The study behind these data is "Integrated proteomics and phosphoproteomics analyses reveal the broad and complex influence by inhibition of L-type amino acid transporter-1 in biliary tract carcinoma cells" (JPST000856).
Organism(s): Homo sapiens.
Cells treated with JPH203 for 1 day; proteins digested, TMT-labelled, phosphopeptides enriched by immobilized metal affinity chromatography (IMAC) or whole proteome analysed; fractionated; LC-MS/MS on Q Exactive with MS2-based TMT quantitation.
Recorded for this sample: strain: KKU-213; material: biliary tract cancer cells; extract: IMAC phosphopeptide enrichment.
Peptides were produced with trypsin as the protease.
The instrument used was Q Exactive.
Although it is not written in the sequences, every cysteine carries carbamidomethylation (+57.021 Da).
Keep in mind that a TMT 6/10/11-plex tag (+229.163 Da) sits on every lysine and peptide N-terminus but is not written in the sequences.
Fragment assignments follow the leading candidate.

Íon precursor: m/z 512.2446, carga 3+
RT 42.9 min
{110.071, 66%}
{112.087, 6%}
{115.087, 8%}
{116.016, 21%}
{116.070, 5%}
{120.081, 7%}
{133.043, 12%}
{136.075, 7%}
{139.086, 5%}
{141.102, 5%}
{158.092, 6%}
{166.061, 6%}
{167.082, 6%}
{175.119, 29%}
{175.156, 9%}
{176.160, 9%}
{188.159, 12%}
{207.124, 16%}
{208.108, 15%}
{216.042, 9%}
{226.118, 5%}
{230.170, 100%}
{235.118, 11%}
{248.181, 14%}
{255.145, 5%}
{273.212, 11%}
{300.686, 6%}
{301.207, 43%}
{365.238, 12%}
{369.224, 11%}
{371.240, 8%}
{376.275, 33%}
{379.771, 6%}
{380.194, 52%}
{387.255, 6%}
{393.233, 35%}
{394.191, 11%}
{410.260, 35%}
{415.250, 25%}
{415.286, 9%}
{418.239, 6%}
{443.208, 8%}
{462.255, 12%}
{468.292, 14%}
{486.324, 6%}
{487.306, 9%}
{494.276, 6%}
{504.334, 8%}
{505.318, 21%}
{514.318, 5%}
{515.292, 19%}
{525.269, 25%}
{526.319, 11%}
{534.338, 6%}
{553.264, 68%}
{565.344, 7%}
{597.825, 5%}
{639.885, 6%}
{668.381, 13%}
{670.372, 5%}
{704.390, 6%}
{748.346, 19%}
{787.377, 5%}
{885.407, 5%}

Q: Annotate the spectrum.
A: {"y1 +K": 376.275, "y2 +E": 505.318, "y3 +Y(ph)": 748.346, "y4 +H": 885.407, "y4²⁺": 443.208, "b1 +Y": 393.233, "b2 +C": 553.264, "b4 +PH": 787.377, "b4²⁺": 394.191, "y2-H2O": 487.306, "a1": 365.238, "a2": 525.269, "H immonium": 110.071, "C(cam) immonium": 133.043, "Y immonium": 136.075, "Y(ph) immonium": 216.042, "whole tag": 230.170}

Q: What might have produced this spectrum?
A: YCPHY(ph)EK
Assignment confidence: high